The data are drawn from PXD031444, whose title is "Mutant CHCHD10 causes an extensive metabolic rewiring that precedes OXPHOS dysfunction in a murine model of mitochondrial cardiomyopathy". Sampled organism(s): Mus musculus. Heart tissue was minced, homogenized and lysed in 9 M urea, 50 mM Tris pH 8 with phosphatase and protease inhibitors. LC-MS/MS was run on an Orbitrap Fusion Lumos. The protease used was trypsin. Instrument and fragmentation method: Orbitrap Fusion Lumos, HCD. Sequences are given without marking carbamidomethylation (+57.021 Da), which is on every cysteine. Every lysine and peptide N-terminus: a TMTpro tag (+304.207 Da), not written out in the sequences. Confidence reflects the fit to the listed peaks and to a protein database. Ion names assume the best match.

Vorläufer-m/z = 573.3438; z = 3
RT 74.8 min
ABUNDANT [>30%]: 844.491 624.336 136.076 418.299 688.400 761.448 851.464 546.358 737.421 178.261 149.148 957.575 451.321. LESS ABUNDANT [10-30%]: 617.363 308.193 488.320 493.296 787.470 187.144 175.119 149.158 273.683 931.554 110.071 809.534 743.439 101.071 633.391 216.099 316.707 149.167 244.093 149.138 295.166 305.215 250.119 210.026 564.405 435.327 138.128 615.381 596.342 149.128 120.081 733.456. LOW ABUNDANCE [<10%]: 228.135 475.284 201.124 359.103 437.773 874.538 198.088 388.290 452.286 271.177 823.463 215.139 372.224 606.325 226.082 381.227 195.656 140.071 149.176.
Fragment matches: 175.119: y1, 488.320: y4, 617.363: y5, 688.400: y6, 787.470: y7, 844.491: y8, 957.575: y9, 418.299: b1, 546.358: b2, 633.391: b3, 761.448: b4, 874.538: b5, 931.554: b6, 271.177: y2-17, 615.381: b3-18, 743.439: b4-18, 733.456: a4, 228.135: internal-GVA, 101.071: imm(Q), 305.215: intact tag
Peptide call: LQSQLGVAETVLR, 99%
Modified residues: only the fixed ones
Elemental formula: C69[13C]7H133N19[15N]2O23
Theoretical neutral mass: 1717.0059 Da
Error: +2.1 ppm
Intensity explained: 43%
Backbone bonds with an ion: 10 of 12
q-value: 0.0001
Source protein: FYVE and coiled-coil domain-containing protein 1 (Fyco1, Q8VDC1)
Protein positions: 768-780
Order taken from the database: T10-L12